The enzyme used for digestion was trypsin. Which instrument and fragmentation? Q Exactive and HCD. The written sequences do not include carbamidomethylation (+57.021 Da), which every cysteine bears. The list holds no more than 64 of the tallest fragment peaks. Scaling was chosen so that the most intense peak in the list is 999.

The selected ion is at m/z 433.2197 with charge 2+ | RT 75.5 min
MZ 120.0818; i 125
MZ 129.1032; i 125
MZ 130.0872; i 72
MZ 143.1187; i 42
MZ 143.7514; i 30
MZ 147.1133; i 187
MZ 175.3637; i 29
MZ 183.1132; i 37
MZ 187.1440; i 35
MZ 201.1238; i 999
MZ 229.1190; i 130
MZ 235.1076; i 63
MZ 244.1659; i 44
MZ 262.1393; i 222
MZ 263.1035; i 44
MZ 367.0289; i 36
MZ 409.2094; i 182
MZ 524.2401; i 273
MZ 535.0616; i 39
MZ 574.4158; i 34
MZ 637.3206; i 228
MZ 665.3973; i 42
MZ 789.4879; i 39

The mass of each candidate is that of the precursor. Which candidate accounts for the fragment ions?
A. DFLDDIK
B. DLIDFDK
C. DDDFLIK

Answer: B, DLIDFDK. Counting the matched b and y ions gives 2 for A, 6 for B and 1 for C.

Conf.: secure
Annotated peaks: y1 = 147.1133; y2 = 262.1393; y3 = 409.2094; y4 = 524.2401; y5 = 637.3206; b2 = 229.1190; y1-H2O = 129.1032; y1-NH3 = 130.0872; a2 = 201.1238; internal-DF-CO = 235.1076; internal-DF = 263.1035; Imm-F = 120.0818